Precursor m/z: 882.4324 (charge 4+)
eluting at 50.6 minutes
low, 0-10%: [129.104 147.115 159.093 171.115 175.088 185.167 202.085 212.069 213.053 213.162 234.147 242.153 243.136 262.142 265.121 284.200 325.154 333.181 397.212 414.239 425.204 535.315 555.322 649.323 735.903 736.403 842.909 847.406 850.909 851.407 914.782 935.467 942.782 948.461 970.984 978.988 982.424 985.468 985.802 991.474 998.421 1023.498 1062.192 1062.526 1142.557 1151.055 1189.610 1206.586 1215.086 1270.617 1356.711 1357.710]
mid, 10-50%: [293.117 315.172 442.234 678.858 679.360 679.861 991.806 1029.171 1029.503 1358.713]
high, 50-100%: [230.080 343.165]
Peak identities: 147.115 y1+ +K, 262.142 y2+ +D, 333.181 y3+ +A, 649.323 y6+ +TTN, 998.421 y9+ +SM[+15.9949]D, 850.909 y16++, 978.988 y19++ +AGK, 914.782 y25+++, 948.461 y26+++ +T, 991.474 y27+++ +E, 1029.171 y28+++ +I, 1062.192 y29+++ +V, 230.080 b2+ +DN, 343.165 b3+ +L, 442.234 b4+ +V, 555.322 b5+ +I, 129.104 y1-H2O+, 212.069 b2-H2O+, 213.053 b2-NH3+, 325.154 b3-H2O+, 425.204 b4-NH3+, 202.085 a2+, 315.172 a3+, 414.239 a4+, 171.115 internal-VA, 185.167 internal-LV-CO, 213.162 internal-LV, 242.153 internal-GAI, 243.136 internal-IE, 159.093 imm(W), 851.407 y16++ M+1, 991.806 y27+++ M+1, 1029.503 y28+++ M+1, 1062.526 y29+++ M+1
Plausible peptides:
1) DNLVIETWQQDEVAGKPGAINHISM[+15.9949]DTTNADK: 80%
2) DNLVIETW[+15.9949]QQDEVAGKPGAINHISMDTTNADK: 10%
From protein: VOC family protein (KII88_01870, A0AB35FXA3)
Residues: 49-80
Taxon: Leuconostoc gelidum
Neutral mass: 3525.700 Da

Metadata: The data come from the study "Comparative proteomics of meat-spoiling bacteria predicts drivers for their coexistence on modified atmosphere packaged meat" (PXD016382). The sample: material: bacterial cells; medium: meat simulation medium; time: exponential growth phase. Protease for the digest: trypsin. How were the spectra acquired? On Q Exactive HF-X, using HCD.